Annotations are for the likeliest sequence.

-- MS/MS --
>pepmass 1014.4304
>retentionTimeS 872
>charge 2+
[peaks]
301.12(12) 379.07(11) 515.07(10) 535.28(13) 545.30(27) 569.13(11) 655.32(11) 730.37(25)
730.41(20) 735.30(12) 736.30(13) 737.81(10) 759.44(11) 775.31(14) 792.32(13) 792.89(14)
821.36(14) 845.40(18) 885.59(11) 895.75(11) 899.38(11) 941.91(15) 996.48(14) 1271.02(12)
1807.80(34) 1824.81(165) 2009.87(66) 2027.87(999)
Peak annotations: 821.36 [y16^2], 735.30 [b7], 792.32 [b8]
Interpretation: SDPSQGYGGGYNDGQGRQGQ (prob. 0.90)
PTMs: none; Matched intensity: 2%; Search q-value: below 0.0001; Residues the ladder does not order: S1-S4, Q5-Y7, G9-Q20

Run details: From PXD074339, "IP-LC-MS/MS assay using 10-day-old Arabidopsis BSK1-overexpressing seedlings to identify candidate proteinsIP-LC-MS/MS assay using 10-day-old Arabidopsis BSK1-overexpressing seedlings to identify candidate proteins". The sample material stems from Arabidopsis thaliana. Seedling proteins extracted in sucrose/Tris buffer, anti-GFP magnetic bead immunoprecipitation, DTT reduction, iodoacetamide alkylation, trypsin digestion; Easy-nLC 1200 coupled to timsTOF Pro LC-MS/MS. The sample: material: seedlings; time: 10 days; extract: anti-GFP immunoprecipitation. Proteins were subjected to digestion with trypsin. Run on timsTOF Pro, fragmented with CID.